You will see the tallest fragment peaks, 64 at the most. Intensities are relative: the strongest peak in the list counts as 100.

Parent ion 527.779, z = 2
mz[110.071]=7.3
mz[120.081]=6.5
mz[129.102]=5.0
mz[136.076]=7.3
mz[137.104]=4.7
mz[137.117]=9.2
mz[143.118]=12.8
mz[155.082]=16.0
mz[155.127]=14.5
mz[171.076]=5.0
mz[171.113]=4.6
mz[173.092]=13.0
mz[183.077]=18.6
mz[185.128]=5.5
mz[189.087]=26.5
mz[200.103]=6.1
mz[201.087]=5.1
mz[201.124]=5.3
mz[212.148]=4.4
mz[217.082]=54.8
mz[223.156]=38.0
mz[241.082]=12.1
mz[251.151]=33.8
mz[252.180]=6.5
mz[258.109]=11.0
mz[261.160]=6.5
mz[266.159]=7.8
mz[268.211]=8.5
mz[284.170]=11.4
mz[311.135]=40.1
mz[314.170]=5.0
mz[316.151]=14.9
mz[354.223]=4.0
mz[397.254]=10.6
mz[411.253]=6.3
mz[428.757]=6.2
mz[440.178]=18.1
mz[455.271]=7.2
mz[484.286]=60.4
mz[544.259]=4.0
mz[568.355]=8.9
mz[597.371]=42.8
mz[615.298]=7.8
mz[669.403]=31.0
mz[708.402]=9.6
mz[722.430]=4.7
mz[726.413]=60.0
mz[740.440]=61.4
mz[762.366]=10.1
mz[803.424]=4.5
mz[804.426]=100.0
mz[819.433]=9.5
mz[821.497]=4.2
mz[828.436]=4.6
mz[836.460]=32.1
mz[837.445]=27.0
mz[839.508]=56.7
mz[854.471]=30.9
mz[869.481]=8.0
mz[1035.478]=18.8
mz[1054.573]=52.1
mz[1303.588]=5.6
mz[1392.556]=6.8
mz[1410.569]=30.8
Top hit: EAQELSLEK(+8) - 99%
Modifications: a heavy SILAC label on K9; Calculated monoisotopic mass: 1053.5434 Da; Intensity explained: 35%; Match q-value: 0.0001; Source protein: TraB domain-containing protein (TRABD, Q9H4I3); Residues: 125-133; Precursor neutral mass: 1053.543 Da; Order not shown by the fragments: E1-A2
Fragment assignments:
y1+: 155.127
y2+: 284.170
y3+: 397.254
y4+: 484.286
y5+: 597.371
y6+: 726.413
y7+: 854.471
b2+: 201.087
y1-H2O+: 137.117
y2-H2O+: 266.159
y6-H2O+: 708.402
y7-H2O+: 836.460
y7-NH3+: 837.445
b2-H2O+: 183.077
b3-H2O+: 311.135
b4-H2O+: 440.178
a2+: 173.092

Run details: The biological source of the sample is Homo sapiens. Experimental condition: strain: Jurkat T cells with heavy-labelled Raji B cells; material: PD-1-OST affinity-purified complexes from cell lysate; extract: Strep-Tactin affinity purification. The peptides come from proteins digested with trypsin. The data come from Orbitrap Fusion Lumos. Fragment peaks have been charge-reduced to 1+ wherever their charge could be determined.